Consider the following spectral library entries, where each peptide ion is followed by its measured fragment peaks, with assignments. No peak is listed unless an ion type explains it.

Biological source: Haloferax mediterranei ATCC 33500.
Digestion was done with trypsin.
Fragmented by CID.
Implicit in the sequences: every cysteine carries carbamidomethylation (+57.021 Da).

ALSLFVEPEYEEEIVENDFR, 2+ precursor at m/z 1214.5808
1668.733  100.0 = y13, 760.419  60.0 = b7, 532.309  43.8 = b5,
631.377  39.7 = b6, 613.361  36.8 = b6-H2O, 367.231  34.9 = b4-H2O,
272.159  33.7 = b3, 1206.058  33.5 = parent-NH3^2+, 322.182  31.6 = y2,
742.401  25.0 = b7-H2O, 254.149  22.3 = b3-H2O, 504.313  20.9 = a5,
779.367  20.6 = y6, 120.077  20.2 = Imm-F, 680.296  18.7 = y5,
385.243  18.7 = b4, 514.303  17.7 = b5-H2O, 551.258  17.4 = y4,
437.216  16.7 = y3, 892.451  16.0 = y7, 72.080  12.7 = Imm-V,
777.288  12.0 = PEYEEE internal, 1651.720  11.2 = y13-NH3
Certainty: 99%

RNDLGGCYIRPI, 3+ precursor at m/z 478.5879
86.095  100.0 = Imm-L/I, 136.076  89.5 = Imm-Y, 386.177  59.6 = b3,
661.406  46.5 = y5, 498.341  46.1 = y4, 70.064  38.7 = Imm-P,
307.152  31.7 = b6^2+, 773.335  30.8 = b7, 385.253  26.1 = y3,
250.139  23.0 = b4^2+, 411.226  18.8 = y6^2+
Certainty: 90%

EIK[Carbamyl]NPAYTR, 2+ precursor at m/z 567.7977
607.317  100.0 = y5, 439.229  32.5 = y3, 446.733  28.4 = y7^2+,
721.365  25.1 = y6, 215.138  24.0 = a2, 396.226  17.8 = b3-H2O,
87.056  16.9 = Imm-N, 558.789  16.6 = parent-H2O^2+, 361.180  15.7 = y6^2+,
175.117  15.1 = y1, 86.096  13.8 = Imm-L/I, 276.166  13.8 = y2,
510.269  10.8 = y4, 259.138  10.5 = y2-NH3, 304.162  9.8 = y5^2+,
493.236  9.0 = y4-NH3, 892.457  8.8 = y7, 875.439  8.6 = y7-NH3,
70.065  8.3 = Imm-P
Certainty: 90%